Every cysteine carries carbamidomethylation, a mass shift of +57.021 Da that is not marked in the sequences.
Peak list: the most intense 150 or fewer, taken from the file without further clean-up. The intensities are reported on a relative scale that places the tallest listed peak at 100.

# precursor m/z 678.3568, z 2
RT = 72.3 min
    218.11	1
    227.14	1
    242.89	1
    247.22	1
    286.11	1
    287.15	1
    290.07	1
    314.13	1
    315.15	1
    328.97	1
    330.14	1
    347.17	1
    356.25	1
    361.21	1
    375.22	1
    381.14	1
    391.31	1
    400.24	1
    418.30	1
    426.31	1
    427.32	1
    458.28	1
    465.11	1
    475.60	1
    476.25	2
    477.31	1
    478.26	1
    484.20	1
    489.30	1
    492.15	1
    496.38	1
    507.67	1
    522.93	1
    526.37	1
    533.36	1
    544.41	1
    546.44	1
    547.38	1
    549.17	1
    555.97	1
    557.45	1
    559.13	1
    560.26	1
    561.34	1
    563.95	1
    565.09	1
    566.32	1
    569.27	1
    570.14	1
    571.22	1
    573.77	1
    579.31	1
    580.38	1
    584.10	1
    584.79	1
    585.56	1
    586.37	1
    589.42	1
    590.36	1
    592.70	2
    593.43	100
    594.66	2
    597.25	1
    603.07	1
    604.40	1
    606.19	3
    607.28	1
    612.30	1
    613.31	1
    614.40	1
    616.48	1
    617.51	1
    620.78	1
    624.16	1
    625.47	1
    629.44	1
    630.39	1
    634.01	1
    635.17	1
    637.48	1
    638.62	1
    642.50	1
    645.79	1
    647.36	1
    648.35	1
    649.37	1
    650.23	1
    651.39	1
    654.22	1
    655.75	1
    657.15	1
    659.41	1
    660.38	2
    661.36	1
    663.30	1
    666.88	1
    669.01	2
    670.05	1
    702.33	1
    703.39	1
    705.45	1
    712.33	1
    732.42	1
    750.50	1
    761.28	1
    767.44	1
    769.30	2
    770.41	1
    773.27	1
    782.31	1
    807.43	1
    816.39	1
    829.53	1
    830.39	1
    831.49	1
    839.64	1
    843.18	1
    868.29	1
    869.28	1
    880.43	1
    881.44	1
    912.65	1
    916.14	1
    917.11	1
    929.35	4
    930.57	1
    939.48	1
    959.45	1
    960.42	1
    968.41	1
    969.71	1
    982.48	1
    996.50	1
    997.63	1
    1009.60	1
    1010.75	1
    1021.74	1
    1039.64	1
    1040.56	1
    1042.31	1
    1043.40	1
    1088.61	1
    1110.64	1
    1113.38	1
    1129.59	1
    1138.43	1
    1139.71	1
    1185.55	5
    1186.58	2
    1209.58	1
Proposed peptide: AVPEEQLLEEAK [probable]
Modified residues: none
Molecular formula: C59H98N14O22
Error: +0.8 ppm
Matched intensity: 58%
Bonds covered: 1 of 11
Protein: Enoyl-CoA hydratase (HNR31_000487, A0A7V9Z4D7)
Species: Thermaerobacillus caldiproteolyticus
Observed mass: 1354.699 Da
Order not fixed by the main ion series: A1-V2, P3-K12
Matched peaks:
- y10, 1185.55
- y10(2+), 593.43
- y10 isotope, 1186.58

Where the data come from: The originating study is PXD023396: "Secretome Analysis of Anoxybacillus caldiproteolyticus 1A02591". The sample was obtained from Thermaerobacillus caldiproteolyticus. Experimental condition: strain: 1A02591; material: culture supernatant (secretome); medium: casein medium (0.3% casein, 0.2% yeast extract, artificial seawater, pH 7.5); time: 12 h growth at 55°C; extract: TCA/acetone precipitated proteins, trypsin digest; genome: JAEILW000000000. Proteolysis was carried out with trypsin. The peptide ions were fragmented by CID; the mass spectrometer was LTQ Orbitrap Elite. MS2 resolution: low (0.5 m/z tolerance).